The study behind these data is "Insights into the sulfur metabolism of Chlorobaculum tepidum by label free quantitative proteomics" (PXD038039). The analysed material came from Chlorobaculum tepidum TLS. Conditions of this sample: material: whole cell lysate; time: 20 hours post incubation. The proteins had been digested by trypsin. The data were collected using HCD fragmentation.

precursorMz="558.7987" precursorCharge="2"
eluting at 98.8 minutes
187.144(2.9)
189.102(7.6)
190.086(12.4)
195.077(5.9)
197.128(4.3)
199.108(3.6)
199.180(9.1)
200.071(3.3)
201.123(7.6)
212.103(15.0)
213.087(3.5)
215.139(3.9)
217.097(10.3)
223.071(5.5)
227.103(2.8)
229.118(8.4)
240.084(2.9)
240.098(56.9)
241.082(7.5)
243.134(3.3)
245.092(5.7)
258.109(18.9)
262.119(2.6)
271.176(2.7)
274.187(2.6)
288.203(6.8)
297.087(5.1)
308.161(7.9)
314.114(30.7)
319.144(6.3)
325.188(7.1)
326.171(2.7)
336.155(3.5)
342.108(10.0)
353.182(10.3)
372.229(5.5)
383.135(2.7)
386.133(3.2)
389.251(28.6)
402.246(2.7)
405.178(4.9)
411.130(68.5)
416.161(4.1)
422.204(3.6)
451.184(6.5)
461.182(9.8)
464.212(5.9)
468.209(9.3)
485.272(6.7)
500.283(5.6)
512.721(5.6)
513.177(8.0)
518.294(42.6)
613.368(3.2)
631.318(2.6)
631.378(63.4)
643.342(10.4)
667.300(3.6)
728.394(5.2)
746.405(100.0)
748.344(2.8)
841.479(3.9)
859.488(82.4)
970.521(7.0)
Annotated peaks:
288.203 → y2
389.251 → y3
518.294 → y4
631.378 → y5
746.405 → y6
859.488 → y7
258.109 → b2
271.176 → y2-NH3
500.283 → y4-H2O
613.368 → y5-H2O
728.394 → y6-H2O
841.479 → y7-H2O
970.521 → y8-NH3
485.272 → y8-H2O^2+
240.098 → b2-H2O
241.082 → b2-NH3
353.182 → b3-H2O
468.209 → b4-H2O
187.144 → internal TL-CO
197.128 → internal TL-H2O
201.123 → internal LD-CO
215.139 → internal TL
229.118 → internal LD
243.134 → internal LE
ID: EQLDLETLR, probability 99%
Mods: none
Molecular formula: C47H81N13O18
Monoisotopic mass: 1115.5823 Da
Intensity explained: 61%
Backbone bonds with an ion: 6 of 8
Protein match: Peptidase, M16 family (CT1548, Q8KC77)
Organism: Chlorobaculum tepidum